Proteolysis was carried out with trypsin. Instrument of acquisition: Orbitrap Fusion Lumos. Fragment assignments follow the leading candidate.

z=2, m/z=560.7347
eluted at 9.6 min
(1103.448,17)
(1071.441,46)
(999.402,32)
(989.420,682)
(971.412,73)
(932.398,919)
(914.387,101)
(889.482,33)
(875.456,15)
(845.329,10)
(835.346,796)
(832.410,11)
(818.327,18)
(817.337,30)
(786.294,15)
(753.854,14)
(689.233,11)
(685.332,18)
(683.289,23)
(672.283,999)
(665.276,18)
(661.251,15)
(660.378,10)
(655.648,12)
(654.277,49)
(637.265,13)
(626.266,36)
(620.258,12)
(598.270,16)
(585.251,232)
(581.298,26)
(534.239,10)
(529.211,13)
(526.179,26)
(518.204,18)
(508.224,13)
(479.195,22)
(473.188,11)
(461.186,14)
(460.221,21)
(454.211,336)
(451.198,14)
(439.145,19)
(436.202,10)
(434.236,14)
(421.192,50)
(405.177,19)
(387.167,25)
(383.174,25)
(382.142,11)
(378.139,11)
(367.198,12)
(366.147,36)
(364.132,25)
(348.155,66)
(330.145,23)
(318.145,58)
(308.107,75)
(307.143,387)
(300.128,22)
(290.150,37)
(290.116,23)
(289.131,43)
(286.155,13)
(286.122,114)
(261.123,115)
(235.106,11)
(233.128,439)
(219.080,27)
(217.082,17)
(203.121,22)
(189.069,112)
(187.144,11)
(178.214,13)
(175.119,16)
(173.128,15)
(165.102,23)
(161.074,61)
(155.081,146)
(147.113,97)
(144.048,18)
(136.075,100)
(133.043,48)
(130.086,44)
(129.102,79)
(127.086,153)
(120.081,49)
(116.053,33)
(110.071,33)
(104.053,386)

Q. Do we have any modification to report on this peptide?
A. Yes. Modification(s): carbamidomethylation on C8.

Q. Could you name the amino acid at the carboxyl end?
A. Lysine [K].

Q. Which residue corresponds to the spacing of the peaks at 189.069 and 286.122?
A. Measured gap 97.053 versus residue mass 97.053: a match to proline (P).

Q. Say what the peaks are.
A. [(147.11, "y(1)+ +K"), (307.14, "y(2)+ +C(+57.02)"), (454.21, "y(3)+ +F"), (585.25, "y(4)+ +M"), (672.28, "y(5)+ +S"), (835.35, "y(6)+ +Y"), (932.40, "y(7)+ +P"), (989.42, "y(8)+ +G"), (189.07, "b(2)+ +MG"), (286.12, "b(3)+ +P"), (129.10, "y(1)-H2O+"), (130.09, "y(1)-NH3+"), (289.13, "y(2)-H2O+"), (290.12, "y(2)-NH3+"), (436.20, "y(3)-H2O+"), (654.28, "y(5)-H2O+"), (817.34, "y(6)-H2O+"), (818.33, "y(6)-NH3+"), (914.39, "y(7)-H2O+"), (971.41, "y(8)-H2O+"), (518.20, "b(5)-H2O+"), (161.07, "a(2)+"), (127.09, "int. GP-CO"), (155.08, "int. GP"), (219.08, "int. SM"), (233.13, "int. PY-CO"), (261.12, "int. PY"), (308.11, "int. FC(+57.02)"), (318.15, "int. GPY"), (330.15, "int. PYS-H2O"), (348.16, "int. PYS"), (364.13, "int. YSM-H2O"), (366.15, "int. SMF"), (382.14, "int. YSM"), (405.18, "int. GPYS"), (439.15, "int. MFC(+57.02)"), (479.20, "int. PYSM"), (526.18, "int. SMFC(+57.02)"), (529.21, "int. YSMF"), (626.27, "int. PYSMF"), (786.29, "int. PYSMFC(+57.02)"), (104.05, "Imm-M"), (120.08, "Imm-F"), (133.04, "Imm-C(cam)"), (136.08, "Imm-Y")]

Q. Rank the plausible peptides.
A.
1. MGPYSMFC(+57.02)K (0.99)

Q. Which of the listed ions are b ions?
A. b2 and b3.